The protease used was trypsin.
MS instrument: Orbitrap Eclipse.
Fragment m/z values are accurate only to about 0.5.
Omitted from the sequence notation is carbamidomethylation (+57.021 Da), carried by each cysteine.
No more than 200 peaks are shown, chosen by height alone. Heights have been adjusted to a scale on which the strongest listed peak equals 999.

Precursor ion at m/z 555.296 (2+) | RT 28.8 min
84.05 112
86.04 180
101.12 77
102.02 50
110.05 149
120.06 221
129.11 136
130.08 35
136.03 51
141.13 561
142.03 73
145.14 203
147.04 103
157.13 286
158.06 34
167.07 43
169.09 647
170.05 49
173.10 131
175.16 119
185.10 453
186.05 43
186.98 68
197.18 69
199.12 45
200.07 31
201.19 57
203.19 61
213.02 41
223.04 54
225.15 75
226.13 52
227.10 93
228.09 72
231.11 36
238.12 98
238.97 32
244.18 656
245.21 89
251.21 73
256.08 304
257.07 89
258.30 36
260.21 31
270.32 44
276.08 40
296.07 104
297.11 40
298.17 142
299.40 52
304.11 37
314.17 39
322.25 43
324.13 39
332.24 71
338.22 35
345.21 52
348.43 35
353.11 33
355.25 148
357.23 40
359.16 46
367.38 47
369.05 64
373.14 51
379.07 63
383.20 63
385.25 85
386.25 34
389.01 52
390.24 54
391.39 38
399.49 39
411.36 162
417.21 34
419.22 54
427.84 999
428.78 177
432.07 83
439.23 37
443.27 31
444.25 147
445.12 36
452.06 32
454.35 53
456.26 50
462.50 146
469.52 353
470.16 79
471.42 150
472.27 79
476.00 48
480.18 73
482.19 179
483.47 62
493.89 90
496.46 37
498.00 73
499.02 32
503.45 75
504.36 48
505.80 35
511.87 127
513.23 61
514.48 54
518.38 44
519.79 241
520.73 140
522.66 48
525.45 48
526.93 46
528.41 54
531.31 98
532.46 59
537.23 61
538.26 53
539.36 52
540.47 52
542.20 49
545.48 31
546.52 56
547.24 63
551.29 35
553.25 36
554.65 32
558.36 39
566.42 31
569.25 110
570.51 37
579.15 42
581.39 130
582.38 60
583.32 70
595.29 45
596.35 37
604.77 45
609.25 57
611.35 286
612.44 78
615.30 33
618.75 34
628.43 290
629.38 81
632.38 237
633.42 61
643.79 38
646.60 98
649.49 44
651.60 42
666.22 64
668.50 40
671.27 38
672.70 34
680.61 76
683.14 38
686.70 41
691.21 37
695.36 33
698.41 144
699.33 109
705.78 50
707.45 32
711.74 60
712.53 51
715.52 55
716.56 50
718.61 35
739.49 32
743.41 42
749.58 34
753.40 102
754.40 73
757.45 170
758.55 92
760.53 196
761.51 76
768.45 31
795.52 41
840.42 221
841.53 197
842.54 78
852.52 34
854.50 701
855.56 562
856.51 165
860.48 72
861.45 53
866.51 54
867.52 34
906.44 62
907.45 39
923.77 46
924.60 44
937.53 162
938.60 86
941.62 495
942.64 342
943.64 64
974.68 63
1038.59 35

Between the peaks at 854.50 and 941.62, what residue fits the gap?
A difference of 87.12 is observed; it matches serine (S), residue mass 87.03.

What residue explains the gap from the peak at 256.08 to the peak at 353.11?
The match is proline (P): gap 97.03, residue mass 97.05.

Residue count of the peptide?
11 residues in total.

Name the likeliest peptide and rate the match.
APSPEALAEPK [firm]

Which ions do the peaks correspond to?
86.04 immonium L/I; 129.11 y1-H2O+; 141.13 a2+; 147.04 y1+; 169.09 b2+; 238.12 b3-H2O+; 244.18 y2+; 256.08 b3+; 353.11 b4+; 355.25 y3-H2O+; 373.14 y3+; 427.84 y8++; 444.25 y4+; 445.12 y4+ M+1; 471.42 y9++; 482.19 b5+; 519.79 y10++; 553.25 b6+; 611.35 y6-NH3+; 612.44 y6-NH3+ M+1; 628.43 y6+; 629.38 y6+ M+1; 757.45 y7+; 758.55 y7+ M+1; 854.50 y8+; 866.51 b9+; 867.52 b9+ M+1; 941.62 y9+; 942.64 y9+ M+1; 1038.59 y10+

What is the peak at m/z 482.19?
Ion: b5+. m/z: 482.19. Corresponds to the first 5 residues (APSPE), charge 1+.

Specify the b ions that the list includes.
b2, b3, b4, b5, b6 and b9.

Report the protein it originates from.
Uncharacterized protein (TGME49_258090, S8GBZ2), residues 278 to 288.